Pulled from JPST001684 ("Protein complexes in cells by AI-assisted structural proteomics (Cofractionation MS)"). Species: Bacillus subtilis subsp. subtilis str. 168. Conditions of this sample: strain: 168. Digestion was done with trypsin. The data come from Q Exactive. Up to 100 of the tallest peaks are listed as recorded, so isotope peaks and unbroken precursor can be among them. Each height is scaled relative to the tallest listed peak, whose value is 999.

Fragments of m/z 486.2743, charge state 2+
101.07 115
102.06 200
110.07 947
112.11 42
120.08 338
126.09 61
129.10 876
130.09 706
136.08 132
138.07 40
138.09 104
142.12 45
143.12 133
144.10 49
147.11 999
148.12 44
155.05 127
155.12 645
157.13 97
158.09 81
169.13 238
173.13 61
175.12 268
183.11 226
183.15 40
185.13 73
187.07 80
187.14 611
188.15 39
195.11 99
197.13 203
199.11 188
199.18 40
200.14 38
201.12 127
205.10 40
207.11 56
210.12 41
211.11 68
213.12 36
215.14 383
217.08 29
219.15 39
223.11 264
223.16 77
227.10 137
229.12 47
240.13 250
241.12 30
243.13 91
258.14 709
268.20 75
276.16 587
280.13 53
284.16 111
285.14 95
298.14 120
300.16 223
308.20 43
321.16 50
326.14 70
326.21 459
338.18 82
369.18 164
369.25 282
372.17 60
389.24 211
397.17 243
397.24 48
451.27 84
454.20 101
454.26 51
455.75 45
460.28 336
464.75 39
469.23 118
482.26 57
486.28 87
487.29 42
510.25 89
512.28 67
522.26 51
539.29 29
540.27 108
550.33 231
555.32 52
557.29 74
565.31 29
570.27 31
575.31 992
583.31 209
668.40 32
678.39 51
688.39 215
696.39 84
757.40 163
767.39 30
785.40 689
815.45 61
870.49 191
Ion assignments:
  147.11 y1
  129.10 y1-H2O
  258.14 y2-H2O
  130.09 y1-NH3
  276.16 y2
  389.24 y3
  583.31 b5
  102.06 E immonium
  486.28 precursor²⁺
  696.39 b6
  555.32 a5
  454.26 b4
  148.12 y1+i
  668.40 a6
Candidate sequences:
1. KIPDEIEK (confidence 0.95)
Calculated monoisotopic mass: 970.5335 Da; Backbone bonds with an ion: 4 of 7; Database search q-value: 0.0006; Source protein: Response regulator aspartate phosphatase (SC09_contig8orf00250, A0A0D1I6Z9); Residues: 123-130; Species: Bacillus subtilis; Observed mass: 970.534 Da; Residues whose order the peaks leave open: K1-D4